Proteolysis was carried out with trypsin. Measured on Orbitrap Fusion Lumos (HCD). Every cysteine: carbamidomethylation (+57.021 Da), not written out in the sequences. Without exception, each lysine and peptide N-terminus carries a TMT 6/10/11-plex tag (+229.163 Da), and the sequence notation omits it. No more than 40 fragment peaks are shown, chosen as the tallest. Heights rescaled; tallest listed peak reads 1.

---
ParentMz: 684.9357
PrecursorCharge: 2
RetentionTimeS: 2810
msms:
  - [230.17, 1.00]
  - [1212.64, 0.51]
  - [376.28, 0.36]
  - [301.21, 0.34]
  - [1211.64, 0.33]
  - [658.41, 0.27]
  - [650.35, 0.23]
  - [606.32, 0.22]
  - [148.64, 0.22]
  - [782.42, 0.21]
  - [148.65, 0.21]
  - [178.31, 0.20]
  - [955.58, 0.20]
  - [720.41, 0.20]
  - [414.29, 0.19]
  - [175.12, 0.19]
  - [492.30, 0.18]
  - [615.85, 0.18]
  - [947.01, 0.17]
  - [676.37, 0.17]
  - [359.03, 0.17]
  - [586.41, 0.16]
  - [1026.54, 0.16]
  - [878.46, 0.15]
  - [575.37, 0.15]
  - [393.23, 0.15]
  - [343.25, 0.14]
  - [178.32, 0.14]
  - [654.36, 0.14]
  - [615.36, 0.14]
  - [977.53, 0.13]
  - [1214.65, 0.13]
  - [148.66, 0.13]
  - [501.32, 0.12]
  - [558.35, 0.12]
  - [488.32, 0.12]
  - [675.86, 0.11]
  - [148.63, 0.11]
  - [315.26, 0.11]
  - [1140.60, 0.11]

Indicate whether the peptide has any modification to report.
No.

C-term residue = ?
Lysine, i.e. K.

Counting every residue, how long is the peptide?
9 residues long.

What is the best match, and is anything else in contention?
  ALSGQPPLK | very strong

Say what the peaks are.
{"y1": 376.28, "y3": 586.41, "y7": 955.58, "b1": 301.21, "b2": 414.29, "b3": 501.32, "b4": 558.35, "cleaved tag": 230.17}
Probably co-isolated: YVLDNCK, 2+, precursor 685.38. Ions: b2 492.30, y3 650.35, b4 720.41, y5 878.46, y6 977.53